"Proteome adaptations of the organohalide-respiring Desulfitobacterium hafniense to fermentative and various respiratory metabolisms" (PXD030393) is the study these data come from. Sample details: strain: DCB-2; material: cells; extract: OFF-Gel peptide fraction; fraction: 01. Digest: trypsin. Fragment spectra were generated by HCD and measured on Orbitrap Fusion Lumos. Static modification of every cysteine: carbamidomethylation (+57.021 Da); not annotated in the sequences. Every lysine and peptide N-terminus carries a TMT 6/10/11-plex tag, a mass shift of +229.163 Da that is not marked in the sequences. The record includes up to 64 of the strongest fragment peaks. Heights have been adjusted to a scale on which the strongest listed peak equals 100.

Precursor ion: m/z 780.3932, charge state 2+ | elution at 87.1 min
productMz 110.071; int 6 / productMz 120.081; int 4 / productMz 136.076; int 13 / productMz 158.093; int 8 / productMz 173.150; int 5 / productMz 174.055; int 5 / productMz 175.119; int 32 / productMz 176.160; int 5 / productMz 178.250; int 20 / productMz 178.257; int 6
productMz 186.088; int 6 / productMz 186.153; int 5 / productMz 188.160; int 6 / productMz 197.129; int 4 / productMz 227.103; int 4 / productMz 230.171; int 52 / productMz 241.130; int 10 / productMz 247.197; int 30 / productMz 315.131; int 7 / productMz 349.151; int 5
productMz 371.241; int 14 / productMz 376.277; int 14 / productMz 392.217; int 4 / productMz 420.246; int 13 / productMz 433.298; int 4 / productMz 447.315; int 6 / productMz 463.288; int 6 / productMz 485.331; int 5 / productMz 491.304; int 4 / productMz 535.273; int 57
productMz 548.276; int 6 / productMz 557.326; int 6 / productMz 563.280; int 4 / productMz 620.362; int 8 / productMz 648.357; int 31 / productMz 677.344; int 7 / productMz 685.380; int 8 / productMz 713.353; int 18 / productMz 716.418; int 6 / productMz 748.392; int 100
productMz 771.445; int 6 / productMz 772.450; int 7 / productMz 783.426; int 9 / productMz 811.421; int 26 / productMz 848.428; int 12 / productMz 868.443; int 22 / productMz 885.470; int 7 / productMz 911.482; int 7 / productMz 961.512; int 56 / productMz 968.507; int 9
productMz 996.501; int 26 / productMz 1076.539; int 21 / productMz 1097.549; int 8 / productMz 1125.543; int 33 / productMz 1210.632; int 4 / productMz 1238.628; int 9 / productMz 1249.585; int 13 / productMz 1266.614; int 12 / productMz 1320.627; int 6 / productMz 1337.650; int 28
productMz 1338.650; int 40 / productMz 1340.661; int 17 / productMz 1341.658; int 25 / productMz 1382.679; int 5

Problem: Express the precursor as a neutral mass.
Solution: Using (m/z − 1.00728) × 2, the mass is 1558.772 Da.

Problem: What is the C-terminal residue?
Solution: Arginine [R].

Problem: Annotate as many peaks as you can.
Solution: 136.076: immonium Y | 158.093: y1-NH3 | 175.119: y1 | 230.171: intact tag | 315.131: internal GQE | 349.151: internal YGQ | 371.241: y3-CH4SO | 420.246: b1 | 535.273: b2 | 620.362: a3 | 648.357: b3 | 748.392: parent-CH4SO 2+ | 783.426: a4 | 811.421: b4 | 848.428: y7-CH4SO | 868.443: b5 | 961.512: y8-CH4SO | 968.507: a6 | 996.501: b6 | 1076.539: y9-CH4SO | 1097.549: a7 | 1125.543: b7 | 1210.632: a8 | 1238.628: b8

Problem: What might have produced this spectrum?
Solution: W(+3.99)DLYGQELM(+15.99)R (prob. 90%)

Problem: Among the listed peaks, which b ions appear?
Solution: b1, b2, b3, b4, b5, b6, b7 and b8.